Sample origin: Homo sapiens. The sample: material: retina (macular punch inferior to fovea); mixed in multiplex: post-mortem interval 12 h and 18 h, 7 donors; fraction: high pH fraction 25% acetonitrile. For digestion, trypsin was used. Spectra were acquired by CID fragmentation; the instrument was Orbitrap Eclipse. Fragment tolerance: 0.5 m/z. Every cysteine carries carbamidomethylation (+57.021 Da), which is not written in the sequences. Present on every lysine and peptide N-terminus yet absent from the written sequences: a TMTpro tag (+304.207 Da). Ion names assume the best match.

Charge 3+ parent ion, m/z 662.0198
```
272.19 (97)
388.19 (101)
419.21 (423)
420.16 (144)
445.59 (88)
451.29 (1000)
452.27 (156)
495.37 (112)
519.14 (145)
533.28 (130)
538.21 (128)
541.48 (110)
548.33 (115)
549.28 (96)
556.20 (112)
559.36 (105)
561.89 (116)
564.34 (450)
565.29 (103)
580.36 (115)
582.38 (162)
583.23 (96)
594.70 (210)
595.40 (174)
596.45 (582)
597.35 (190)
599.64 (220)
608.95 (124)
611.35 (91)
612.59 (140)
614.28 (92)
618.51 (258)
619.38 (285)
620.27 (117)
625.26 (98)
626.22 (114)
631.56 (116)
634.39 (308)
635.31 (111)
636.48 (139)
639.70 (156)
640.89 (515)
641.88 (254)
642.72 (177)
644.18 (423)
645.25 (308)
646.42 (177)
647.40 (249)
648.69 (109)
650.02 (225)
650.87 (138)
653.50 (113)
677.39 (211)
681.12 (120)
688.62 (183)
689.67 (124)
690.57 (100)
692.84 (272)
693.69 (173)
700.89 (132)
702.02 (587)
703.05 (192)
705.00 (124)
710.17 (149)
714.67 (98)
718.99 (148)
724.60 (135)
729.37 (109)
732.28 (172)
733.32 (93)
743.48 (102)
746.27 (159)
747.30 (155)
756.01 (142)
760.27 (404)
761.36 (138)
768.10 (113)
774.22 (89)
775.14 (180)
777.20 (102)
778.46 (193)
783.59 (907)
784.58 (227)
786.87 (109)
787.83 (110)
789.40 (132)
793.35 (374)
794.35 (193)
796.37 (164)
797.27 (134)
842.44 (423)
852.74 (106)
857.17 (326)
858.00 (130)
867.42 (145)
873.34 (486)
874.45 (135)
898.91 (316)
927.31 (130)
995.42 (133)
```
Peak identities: 272.19: y2 +PR, 582.38: y4 +YF, 796.37: y6 +DV, 867.42: y7 +A, 995.42: y8 +Q, 596.45: y10++ +PV, 619.38: b3 +NSL, 793.35: b5 +SS, 495.37: b7++ +PV, 559.36: b8++ +Q, 702.02: b11++ +ADV, 857.17: b13++ +YF, 564.34: y4-H2O, 419.21: y3 or b1, 783.59: y14++ or b12++, 565.29: y4-H2O isotope, 620.27: b3 isotope, 794.35: b5 isotope
Potential peptides: {"NSLSSPVQADVYFPR": "99%"}
Modifications: only the fixed ones | Formula: C83[13C]7H139N21[15N]2O27 | Monoisotopic mass: 1983.0386 Da | Intensity explained: 26% | Bond coverage: 7 of 14 | Source protein: Galectin-related protein (LGALSL, Q3ZCW2) | Protein positions: 21-35 | Neutral mass: 1983.038 Da | Specificity: one end was not made by the enzyme | Stretches of unproven order: N1-L3, P6-V7, D10-V11, Y12-F13, P14-R15